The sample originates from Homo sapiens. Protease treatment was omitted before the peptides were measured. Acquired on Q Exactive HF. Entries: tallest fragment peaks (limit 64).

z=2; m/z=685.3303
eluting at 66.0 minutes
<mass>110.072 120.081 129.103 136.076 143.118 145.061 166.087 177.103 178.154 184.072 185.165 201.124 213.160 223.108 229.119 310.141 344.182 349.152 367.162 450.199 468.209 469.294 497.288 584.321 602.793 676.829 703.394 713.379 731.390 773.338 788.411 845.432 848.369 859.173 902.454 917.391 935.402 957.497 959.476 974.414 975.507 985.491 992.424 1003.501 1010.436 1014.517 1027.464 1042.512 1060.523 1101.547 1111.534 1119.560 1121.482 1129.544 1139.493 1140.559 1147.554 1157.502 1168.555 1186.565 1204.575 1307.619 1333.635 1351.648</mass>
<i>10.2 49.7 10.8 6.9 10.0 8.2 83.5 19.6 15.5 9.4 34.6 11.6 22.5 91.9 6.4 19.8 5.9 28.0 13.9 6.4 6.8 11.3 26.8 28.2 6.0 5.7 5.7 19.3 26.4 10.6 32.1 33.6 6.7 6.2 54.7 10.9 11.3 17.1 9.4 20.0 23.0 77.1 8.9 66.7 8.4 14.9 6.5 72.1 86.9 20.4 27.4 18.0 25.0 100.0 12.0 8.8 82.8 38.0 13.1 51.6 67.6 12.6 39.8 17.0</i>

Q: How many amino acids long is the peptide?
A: 14 amino acid residues.

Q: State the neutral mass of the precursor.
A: Neutral mass = 2 × (m/z − 1.00728) = 1368.646 Da.

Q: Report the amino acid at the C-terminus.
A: Phenylalanine, written F.

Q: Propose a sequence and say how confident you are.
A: LVFHSFGGGTGSGF (99%)

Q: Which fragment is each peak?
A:
110.072	immonium H
120.081	immonium F
145.061	internal GS
166.087	y1
185.165	a2
213.160	b2
223.108	y2
310.141	y3
349.152	y4-H2O
367.162	y4
450.199	y5-H2O
468.209	y5
469.294	a4
497.288	b4
584.321	b5
602.793	b13++
703.394	a6
713.379	b6-H2O
731.390	b6
788.411	b7
845.432	b8
902.454	b9
975.507	a10
985.491	b10-H2O
992.424	y11-H2O
1003.501	b10
1010.436	y11
1042.512	b11-H2O
1060.523	b11
1119.560	a12
1129.544	b12-H2O
1139.493	y12-H2O
1147.554	b12
1157.502	y12
1186.565	b13-H2O
1204.575	b13